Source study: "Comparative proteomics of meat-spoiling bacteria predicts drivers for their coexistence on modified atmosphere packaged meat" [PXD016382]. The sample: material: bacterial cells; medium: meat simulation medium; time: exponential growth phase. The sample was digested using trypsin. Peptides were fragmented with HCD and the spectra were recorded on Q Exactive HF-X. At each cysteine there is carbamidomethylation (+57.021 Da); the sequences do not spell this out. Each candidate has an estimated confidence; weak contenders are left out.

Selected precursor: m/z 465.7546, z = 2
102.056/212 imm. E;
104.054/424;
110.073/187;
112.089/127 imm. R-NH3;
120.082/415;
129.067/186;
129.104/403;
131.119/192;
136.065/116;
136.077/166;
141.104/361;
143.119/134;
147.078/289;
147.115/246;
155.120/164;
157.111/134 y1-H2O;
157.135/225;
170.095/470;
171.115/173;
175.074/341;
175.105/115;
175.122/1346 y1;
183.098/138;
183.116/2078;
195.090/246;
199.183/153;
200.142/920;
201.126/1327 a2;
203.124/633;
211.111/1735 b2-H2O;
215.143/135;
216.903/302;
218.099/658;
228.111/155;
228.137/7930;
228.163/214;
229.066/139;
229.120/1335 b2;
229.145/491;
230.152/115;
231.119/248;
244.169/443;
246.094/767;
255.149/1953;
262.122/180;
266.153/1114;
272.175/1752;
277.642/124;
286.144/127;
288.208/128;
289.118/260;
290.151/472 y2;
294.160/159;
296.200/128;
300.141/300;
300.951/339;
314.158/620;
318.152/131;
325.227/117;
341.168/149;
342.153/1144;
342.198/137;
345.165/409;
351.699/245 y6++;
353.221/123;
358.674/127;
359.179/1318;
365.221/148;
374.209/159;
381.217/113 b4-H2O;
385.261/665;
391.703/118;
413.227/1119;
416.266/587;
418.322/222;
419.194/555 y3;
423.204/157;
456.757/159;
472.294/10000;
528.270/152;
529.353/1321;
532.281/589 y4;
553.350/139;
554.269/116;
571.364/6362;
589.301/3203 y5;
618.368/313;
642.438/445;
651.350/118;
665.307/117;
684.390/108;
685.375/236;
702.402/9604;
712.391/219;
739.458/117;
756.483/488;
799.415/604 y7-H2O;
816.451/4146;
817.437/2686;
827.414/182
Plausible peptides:
1. LDLGLEDR (very likely, 90%)
Molecular formula: C39H67N11O15
Theoretical neutral mass: 929.4818 Da
Precursor mass error: +13.8 ppm
Share of listed intensity explained: 14%
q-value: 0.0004
Protein: ABC transporter ATP-binding protein (RAK27_04430, A0AAW9JQN3)
Location: 140-147
Organism: Carnobacterium maltaromaticum
Order not shown by the fragments: L1-D2
Another precursor seems to contribute: INMVSIPR/2 at m/z 465.27, with 228.137 is b2; 272.175 is y2; 359.179 is b3; 385.261 is y3; 472.294 is y4; 571.364 is y5; 702.402 is y6; 816.451 is y7